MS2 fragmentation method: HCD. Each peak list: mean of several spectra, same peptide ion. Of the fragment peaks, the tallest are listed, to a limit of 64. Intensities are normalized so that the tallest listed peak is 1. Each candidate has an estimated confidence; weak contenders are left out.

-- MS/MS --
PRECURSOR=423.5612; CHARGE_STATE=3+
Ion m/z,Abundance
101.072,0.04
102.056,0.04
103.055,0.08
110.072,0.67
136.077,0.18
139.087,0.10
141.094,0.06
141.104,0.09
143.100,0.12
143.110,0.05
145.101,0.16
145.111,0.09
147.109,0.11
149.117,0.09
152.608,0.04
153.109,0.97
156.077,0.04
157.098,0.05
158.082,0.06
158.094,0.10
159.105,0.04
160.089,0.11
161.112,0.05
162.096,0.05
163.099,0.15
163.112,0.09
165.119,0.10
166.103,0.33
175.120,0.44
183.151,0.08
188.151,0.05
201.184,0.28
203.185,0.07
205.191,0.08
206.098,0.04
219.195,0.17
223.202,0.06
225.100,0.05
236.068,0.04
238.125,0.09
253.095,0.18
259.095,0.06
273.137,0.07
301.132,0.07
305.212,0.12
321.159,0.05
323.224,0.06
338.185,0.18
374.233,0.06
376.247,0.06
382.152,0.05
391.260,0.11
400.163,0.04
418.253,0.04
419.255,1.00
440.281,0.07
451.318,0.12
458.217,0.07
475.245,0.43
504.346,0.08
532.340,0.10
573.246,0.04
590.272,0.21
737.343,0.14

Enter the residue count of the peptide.
A total of 7 residues.

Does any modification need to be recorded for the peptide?
Yes, this peptide has an iTRAQ 8-plex tag on the N-terminus.

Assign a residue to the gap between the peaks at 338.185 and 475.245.
Observed 137.060, residue mass 137.059, matched to histidine (H).

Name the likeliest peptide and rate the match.
1. [iTRAQ8plex]-NIFDHYR 99%

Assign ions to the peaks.
b1 (419.26) | imm H (110.07) | y1 (175.12) | y3 (475.25) | y4 (590.27) | y2 (338.19) | imm Y (136.08) | int DH (253.10) | y5 (737.34) | tag ion (305.21) | a1 (391.26) | y1-NH3 (158.09) | b2 (532.34) | y3²⁺ (238.13) | a2 (504.35) | int HY-CO (273.14) | y3-NH3 (458.22) | int HY (301.13) | y2-NH3 (321.16) | int DH-CO (225.10) | int FDH (400.16) | y4-NH3 (573.25)

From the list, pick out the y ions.
y1, y2, y3, y4 and y5.

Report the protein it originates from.
Serine/threonine kinase YeaG (yeaG, P0ACY3), residues 2 to 8.

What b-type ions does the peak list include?
b1 and b2.

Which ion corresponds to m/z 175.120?
m/z 175.120 is y1: the last residue (R), charge 1+.